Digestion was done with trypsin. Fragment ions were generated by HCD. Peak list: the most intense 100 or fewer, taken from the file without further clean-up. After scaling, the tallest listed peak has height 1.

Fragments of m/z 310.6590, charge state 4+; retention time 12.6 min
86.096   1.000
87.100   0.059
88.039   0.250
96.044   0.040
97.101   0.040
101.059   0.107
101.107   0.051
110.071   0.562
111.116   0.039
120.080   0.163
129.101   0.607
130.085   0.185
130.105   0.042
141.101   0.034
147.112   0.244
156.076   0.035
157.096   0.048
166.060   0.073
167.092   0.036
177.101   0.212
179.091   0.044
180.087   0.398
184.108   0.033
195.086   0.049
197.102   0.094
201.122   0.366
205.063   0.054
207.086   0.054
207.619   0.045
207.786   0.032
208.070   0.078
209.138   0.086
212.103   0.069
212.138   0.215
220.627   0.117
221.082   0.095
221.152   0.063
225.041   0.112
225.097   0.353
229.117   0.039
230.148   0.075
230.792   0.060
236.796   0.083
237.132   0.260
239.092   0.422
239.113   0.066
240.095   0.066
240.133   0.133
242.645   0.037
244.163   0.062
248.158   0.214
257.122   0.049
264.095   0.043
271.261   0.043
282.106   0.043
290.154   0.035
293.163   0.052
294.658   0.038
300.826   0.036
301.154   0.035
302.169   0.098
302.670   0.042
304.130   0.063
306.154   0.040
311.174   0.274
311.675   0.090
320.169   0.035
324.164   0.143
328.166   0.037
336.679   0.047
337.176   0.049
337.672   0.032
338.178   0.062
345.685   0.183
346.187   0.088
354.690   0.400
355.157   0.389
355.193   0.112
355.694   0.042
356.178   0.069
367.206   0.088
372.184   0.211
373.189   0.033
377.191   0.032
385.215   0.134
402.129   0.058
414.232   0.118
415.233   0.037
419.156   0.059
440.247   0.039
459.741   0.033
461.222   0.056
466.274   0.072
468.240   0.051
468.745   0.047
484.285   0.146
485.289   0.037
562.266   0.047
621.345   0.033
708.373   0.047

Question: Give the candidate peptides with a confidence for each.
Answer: M(+15.99)GVDISHVHTK [very strong, 99%]

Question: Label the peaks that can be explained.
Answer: 86.10 (immonium L/I), 129.10 (y1-H2O), 110.07 (immonium H), 354.69 (y6²⁺), 355.16 (b4-CH4SO), 88.04 (immonium D), 147.11 (y1), 248.16 (y2), 130.09 (y1-NH3), 345.69 (y6-H2O²⁺), 484.29 (y4), 324.16 (internal SHV), 385.22 (y3), 240.13 (b3-CH4SO), 355.19 (y6²⁺ M+1), 302.17 (y5-H2O²⁺), 346.19 (y6-H2O²⁺ M+1), 367.21 (y3-H2O), 236.80 (y6³⁺), 230.15 (y2-H2O), 466.27 (y4-H2O), 304.13 (b3), 338.18 (internal ISH), 419.16 (b4), 87.10 (immonium L/I M+1), 461.22 (internal SHVH), 205.06 (b2), 101.11 (immonium K), 468.24 (b5-CH4SO), 708.37 (y6), 130.11 (y1-H2O M+1), 302.67 (y5-H2O²⁺ M+1), 355.69 (y6²⁺ M+2), 306.15 (precursor-H2O⁴⁺), 294.66 (precursor-CH4SO⁴⁺), 485.29 (y4 M+1), 242.65 (y4²⁺), 320.17 (internal ISH-H2O), 621.35 (y5), 459.74 (y8-H2O²⁺), 184.11 (y3-H2O²⁺), 207.79 (y5³⁺)

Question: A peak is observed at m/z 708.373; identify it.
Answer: The identity of the m/z 708.373 peak is y6: the last 6 residues (SHVHTK), charge 1+.

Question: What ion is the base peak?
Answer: Identity of m/z 86.096: immonium L/I - the immonium ion of leucine or isoleucine.

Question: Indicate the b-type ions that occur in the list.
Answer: b2, b3 and b4.